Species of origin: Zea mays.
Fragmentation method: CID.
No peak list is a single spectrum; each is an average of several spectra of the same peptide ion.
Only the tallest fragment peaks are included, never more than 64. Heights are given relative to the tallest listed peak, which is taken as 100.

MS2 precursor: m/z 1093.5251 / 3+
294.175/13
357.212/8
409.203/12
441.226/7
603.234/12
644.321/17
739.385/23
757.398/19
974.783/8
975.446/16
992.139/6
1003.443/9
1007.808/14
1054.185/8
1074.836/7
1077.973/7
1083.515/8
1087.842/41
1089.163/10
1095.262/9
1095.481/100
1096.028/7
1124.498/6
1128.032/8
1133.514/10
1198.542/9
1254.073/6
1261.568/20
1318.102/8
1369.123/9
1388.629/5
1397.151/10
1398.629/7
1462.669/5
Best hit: GTVVEGTIQQLFEGHHMNYIEC(+57.02)INVDFK
Conf.: fairly confident, 90%
Molecular formula: C145H220N38O45S2 | Calculated mass: 3277.5536 Da | Bond coverage: 10 of 27
Peak assignments:
mz,ion
294.175,y2
357.212,b4
409.203,y3
644.321,b7
739.385,b8-H2O
757.398,b8
1003.443,y16++
1007.808,y25+++
1087.842,prec-NH3+++
1124.498,y18-H2O++
1128.032,b20++
1133.514,y18++
1261.568,y20++
1318.102,y21++
1388.629,y23-NH3++
1397.151,y23++